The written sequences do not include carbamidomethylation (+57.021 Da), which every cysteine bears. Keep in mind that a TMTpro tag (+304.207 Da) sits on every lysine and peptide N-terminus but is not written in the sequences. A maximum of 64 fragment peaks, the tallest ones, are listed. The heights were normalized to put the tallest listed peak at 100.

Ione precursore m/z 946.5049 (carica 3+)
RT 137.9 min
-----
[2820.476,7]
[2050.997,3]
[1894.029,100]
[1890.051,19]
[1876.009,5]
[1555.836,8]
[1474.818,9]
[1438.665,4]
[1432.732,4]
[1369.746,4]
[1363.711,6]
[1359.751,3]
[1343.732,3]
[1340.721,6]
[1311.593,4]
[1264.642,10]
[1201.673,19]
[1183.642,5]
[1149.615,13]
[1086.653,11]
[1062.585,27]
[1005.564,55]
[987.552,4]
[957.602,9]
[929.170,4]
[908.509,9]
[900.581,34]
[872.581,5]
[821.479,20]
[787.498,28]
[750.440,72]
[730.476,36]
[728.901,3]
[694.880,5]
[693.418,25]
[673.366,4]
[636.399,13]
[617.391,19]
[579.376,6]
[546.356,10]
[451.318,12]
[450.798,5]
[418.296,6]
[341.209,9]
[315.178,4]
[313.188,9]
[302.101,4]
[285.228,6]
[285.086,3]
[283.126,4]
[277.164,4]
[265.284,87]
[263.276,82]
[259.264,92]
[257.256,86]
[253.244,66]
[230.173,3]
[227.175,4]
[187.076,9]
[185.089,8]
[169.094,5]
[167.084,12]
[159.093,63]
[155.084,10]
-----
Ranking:
1. IQALGLGEDWSVDSGPSAGGGQK (confident, 99%)
PTMs: only the fixed ones
Calculated mass: 2836.4852 Da
Error: +2.7 ppm
Matched intensity: 44%
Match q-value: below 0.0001
Source protein: Procollagen-lysine,2-oxoglutarate 5-dioxygenase 1 (Plod1, A0A9J7GPM7)
Residues: 55-77
Protein's organism: Cricetulus griseus
Residues whose order the peaks leave open: W10-S11
Fragment annotation: 159.093 = imm(W); 313.188 = int. QAL; 418.296 = b1; 451.318 = y1; 546.356 = b2; 579.376 = y2; 617.391 = b3; 636.399 = y3; 693.418 = y4; 730.476 = b4; 750.440 = y5; 787.498 = b5; 821.479 = y6; 872.581 = a6; 900.581 = b6; 908.509 = y7; 957.602 = b7; 987.552 = y8-H2O; 1005.564 = y8; 1062.585 = y9; 1086.653 = b8; 1149.615 = y10; 1201.673 = b9; 1264.642 = y11; 1363.711 = y12; 1369.746 = b10-H2O; 1432.732 = y13-H2O; 1555.836 = b12-H2O; 2050.997 = y18

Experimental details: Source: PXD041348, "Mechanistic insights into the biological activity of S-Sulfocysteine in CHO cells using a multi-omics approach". The sample originates from Cricetulus griseus. Sample conditions: run type: fraction series; strain: CHO-K1 GS; material: cells; extract: tryptic peptides, high pH reversed-phase fraction; fraction: fraction 3. The enzyme used for digestion was trypsin. MS instrument: timsTOF Pro.